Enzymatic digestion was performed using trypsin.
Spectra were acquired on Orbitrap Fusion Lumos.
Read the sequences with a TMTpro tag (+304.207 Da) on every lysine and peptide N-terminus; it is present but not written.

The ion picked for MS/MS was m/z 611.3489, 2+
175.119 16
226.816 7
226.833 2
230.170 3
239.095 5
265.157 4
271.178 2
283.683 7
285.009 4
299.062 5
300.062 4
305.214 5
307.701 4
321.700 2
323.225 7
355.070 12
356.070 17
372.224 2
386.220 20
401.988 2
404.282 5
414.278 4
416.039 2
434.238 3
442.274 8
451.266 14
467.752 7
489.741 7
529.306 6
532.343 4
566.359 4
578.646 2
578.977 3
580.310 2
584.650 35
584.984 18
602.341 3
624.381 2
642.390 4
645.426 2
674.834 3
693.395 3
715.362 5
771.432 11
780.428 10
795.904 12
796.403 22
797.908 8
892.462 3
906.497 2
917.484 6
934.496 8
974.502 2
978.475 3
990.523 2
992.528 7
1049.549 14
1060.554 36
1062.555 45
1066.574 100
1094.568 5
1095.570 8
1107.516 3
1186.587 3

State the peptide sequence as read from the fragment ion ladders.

The precursor is at m/z 611.3489, its charge is 2+, and its neutral mass is 1220.683 Da.

The y series goes from the C-terminus, and its starting value is water plus a proton (19.018):
y1 175.119: +156.101 = R
y3 451.266: +276.147 = a gap consistent with L/I + Y
y4 580.310: +129.044 = E
y5 693.395: +113.085 = L/I
y6 780.428: +87.033 = S
Delta (MH+ - last y): 441.26 = H with the terminal +304.21

b series, read from the N-terminus, beginning at a proton (1.007):
b1 442.274: +441.267 = H with the terminal +304.21
b2 529.306: +87.032 = S
b3 642.390: +113.084 = L/I
b4 771.432: +129.042 = E
b5 934.496: +163.064 = Y
Beyond the last b ion, up to the whole peptide (MH+, less water): 269.18 = a gap consistent with L/I + R

From b 934.496, y 175.119 and the neutral mass: 113.08 = L/I

The matched sequence, HSIEYLR, has a theoretical mass of 1220.684 Da. The mass differences alone cannot distinguish L from I.

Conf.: 0.99
Matched peaks:
| m/z | ion |
|---|---|
| 175.119 | y1 +R |
| 451.266 | y3 +YL |
| 580.310 | y4 +E |
| 693.395 | y5 +I |
| 780.428 | y6 +S |
| 442.274 | b1 +H |
| 529.306 | b2 +S |
| 642.390 | b3 +I |
| 771.432 | b4 +E |
| 386.220 | b4^2 |
| 934.496 | b5 +Y |
| 467.752 | b5^2 |
| 271.178 | y2-NH3 |
| 434.238 | y3-NH3 |
| 624.381 | b3-H2O |
| 414.278 | a1 |
| 906.497 | a5 |
| 602.341 | precursor-H2O^2 |
| 305.214 | cleaved tag |